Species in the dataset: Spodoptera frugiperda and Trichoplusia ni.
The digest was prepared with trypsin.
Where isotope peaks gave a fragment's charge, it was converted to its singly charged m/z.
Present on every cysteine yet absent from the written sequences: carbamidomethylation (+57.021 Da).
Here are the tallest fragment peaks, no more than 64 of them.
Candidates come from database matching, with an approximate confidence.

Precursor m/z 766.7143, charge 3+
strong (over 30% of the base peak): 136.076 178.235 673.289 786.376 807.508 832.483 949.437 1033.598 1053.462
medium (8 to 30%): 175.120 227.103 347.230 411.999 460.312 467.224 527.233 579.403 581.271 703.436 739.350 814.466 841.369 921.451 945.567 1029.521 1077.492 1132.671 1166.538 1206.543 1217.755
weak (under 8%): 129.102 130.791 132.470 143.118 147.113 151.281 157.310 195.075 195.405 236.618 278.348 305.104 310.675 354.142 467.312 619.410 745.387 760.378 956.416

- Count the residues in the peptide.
  The peptide has 20 residues.

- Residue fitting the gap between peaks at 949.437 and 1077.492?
  The distance between the peaks is 128.055, which fits the residue mass of glutamine (Q), 128.059.

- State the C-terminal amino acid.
  Lysine, K.

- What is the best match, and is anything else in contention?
  TREGNDLYQEM(ox)IESGVISLK
Confidence in the match: high
Competing matches: none

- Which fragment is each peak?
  {"147.11": "y1", "347.23": "y3", "460.31": "y4", "703.44": "y7", "832.48": "y8", "945.57": "y9", "673.29": "b6", "786.38": "b7", "949.44": "b8", "1077.49": "b9", "1206.54": "b10", "129.10": "y1-H2O", "814.47": "y8-H2O", "745.39": "parent-CH4SO^3+", "136.08": "imm(Y)"}